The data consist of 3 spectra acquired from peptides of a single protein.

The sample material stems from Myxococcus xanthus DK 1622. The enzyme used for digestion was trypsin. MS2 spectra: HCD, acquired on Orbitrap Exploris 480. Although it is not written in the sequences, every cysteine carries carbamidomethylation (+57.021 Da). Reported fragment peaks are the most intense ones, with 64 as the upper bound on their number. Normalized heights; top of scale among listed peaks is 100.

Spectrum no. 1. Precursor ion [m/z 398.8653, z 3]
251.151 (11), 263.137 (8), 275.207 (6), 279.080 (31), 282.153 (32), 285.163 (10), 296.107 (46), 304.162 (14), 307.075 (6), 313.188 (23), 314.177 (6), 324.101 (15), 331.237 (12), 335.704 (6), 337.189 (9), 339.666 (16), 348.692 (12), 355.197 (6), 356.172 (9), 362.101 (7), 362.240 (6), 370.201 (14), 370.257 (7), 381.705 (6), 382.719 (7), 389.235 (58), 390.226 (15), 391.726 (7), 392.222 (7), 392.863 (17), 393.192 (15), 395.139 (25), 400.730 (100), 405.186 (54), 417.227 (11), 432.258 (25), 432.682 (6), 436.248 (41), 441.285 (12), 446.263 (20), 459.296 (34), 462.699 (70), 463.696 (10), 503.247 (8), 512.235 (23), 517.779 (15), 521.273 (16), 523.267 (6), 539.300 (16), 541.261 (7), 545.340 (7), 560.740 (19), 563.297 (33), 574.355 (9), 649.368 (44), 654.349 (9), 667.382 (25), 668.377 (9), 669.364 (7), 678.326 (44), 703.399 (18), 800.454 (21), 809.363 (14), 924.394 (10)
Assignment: CYAPEKDIAK [high]
Assigned peaks: y3 331.237, y4 446.263, y5 574.355, y6 703.399, y7 800.454, y7^2 400.730, y8^2 436.248, y9^2 517.779, b2 324.101, b3 395.139, b7^2 432.682, y7-H2O^2 391.726, y7-NH3^2 392.222, a2 296.107, precursor-H2O^3 392.863, precursor-NH3^3 393.192, internal PEK-H2O 337.189, internal PEK 355.197, internal PEKDIA 654.349

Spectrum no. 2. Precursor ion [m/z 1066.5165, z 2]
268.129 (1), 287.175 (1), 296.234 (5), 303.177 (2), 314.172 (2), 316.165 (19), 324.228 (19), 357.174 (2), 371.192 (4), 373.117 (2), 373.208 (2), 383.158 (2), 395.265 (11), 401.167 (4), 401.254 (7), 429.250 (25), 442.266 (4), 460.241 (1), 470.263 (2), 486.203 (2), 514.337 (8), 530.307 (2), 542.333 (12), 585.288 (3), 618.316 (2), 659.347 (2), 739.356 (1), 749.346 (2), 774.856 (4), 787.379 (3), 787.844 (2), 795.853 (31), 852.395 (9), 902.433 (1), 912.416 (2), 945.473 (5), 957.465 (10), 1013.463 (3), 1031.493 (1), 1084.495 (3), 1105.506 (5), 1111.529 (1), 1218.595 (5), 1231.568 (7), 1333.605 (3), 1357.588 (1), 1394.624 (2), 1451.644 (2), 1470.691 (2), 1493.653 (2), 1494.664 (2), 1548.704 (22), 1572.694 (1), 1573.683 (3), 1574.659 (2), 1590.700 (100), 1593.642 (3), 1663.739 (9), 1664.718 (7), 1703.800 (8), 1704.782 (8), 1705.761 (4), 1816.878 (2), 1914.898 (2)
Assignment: AFPIIPCDLCGTQENLQR [high]
Assigned peaks: y2 303.177, y4 530.307, y5 659.347, y8 945.473, y9 1105.506, y10 1218.595, y11 1333.605, y12 1493.653, y13 1590.700, y13^2 795.853, y14^2 852.395, y15 1816.878, y16^2 957.465, b3 316.165, b4 429.250, b5 542.333, y13-H2O 1572.694, y13-NH3 1573.683, a4 401.254, a5 514.337, internal PII 324.228, internal ENL 357.174, internal PCD 373.117, internal IPCD 486.203, y12 M+1 1494.664

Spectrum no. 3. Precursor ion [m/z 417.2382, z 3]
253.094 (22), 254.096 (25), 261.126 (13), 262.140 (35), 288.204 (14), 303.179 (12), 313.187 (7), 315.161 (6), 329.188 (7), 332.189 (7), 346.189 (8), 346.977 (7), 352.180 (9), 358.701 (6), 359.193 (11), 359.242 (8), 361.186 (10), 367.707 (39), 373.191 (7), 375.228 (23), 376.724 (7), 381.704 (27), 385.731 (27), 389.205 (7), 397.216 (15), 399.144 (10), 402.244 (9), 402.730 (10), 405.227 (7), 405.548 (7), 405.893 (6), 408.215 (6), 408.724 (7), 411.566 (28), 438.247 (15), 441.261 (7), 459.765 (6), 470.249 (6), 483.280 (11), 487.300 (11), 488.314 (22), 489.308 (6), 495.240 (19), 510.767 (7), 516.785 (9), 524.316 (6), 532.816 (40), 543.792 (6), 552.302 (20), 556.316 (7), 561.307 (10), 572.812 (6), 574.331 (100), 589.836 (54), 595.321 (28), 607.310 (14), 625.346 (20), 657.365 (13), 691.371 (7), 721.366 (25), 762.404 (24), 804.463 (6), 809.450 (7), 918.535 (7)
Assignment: ANVRPSHLLDK [high]
Assigned peaks: y2 262.140, y3 375.228, y4 488.314, y5^2 313.187, y7 809.450, y7^2 405.227, y8^2 483.280, y9^2 532.816, y10^2 589.836, b4 441.261, b6 625.346, b7 762.404, b7^2 381.704, b8^2 438.247, b10^2 552.302, b7-NH3^2 373.191, b10-NH3^2 543.792, precursor-NH3^3 411.566

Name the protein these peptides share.
tRNA-cytidine(32) 2-sulfurtransferase (ttcA, Q1CZQ8).

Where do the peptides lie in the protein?
CYAPEKDIAK (182-191), AFPIIPCDLCGTQENLQR (197-214), ANVRPSHLLDK (240-250).

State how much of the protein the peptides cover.
39 of 284 residues; coverage 14%.